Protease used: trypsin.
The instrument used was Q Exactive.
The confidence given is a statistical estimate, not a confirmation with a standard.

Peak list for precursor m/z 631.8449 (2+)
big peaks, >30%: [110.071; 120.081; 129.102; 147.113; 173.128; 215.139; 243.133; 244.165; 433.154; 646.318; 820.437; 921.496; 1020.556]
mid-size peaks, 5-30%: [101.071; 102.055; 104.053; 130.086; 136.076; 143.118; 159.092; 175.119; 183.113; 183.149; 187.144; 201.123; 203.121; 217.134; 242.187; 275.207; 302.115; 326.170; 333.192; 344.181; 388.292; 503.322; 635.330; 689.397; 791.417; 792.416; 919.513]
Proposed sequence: LETVMWDIKK (confident)
Precursor mass error: +1.0 ppm
Matched intensity: 69%
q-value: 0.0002
Neutral mass: 1261.675 Da
Stretches of unproven order: L1-E2
Ion assignments: imm. E at 102.055; imm. M at 104.053; y1-H2O at 129.102; y1-NH3 at 130.086; y1 at 147.113; imm. W at 159.092; int(TV-CO) at 173.128; int(TV-H2O) at 183.113; int(TV) at 201.123; a2 at 215.139; int(IK) at 242.187; b2 at 243.133; y2 at 275.207; int(WD) at 302.115; b3-H2O at 326.170; b3 at 344.181; y3 at 388.292; int(MWD) at 433.154; y4 at 503.322; y5 at 689.397; y6 at 820.437; y7 at 919.513; y8 at 1020.556